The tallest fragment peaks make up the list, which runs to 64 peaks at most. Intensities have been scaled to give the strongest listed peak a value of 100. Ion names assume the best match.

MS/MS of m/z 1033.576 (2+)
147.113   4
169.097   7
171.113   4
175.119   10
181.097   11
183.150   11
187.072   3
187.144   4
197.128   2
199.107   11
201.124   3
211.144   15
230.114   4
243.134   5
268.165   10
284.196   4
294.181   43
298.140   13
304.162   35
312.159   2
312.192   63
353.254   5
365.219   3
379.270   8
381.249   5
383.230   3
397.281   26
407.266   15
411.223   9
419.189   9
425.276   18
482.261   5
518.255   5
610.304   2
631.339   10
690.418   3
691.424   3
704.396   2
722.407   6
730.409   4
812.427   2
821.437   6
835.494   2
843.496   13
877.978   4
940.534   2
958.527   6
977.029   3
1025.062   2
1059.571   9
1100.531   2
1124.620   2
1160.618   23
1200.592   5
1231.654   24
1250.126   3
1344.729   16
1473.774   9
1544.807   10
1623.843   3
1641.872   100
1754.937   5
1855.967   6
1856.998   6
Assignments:
- internal-PA, 169.097
- internal-PT-28, 171.113
- y1, 175.119
- internal-PT-18, 181.097
- a2, 183.150
- internal-PT, 199.107
- b2, 211.144
- internal-EL, 243.134
- a3, 284.196
- b3-18, 294.181
- internal-PAE, 298.140
- y2, 304.162
- b3, 312.192
- internal-TLPA, 383.230
- a4, 397.281
- b4-18, 407.266
- internal-LPAE, 411.223
- y3, 419.189
- b4, 425.276
- internal-PAELA, 482.261
- y4, 518.255
- y5, 631.339
- b7-18, 704.396
- b7, 722.407
- y6, 730.409
- y15-18(2+), 812.427
- y15(2+), 821.437
- b8, 835.494
- y7, 843.496
- y16(2+), 877.978
- y8, 958.527
- y18(2+), 977.029
- parent-17(2+), 1025.062
- y9, 1059.571
- y10, 1160.618
- y11, 1231.654
- y12, 1344.729
- y13, 1473.774
- y14, 1544.807
- y15-18, 1623.843
- y15, 1641.872
- y16, 1754.937
Candidates, best first:
  LPTLPAELATTDLVLVDER 99%
Calculated monoisotopic mass: 2065.1307 Da
Share of listed intensity explained: 87%
Cleavages seen: 18 of 18
Protein's organism: Myxococcus xanthus
Residues the ladder does not order: none

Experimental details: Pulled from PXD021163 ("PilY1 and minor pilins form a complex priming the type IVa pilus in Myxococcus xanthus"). The biological source of the sample is Myxococcus xanthus DK 1622. Recorded for this sample: strain: DK1622 derivative. Proteolytic enzyme: trypsin. Spectra were acquired on Q Exactive.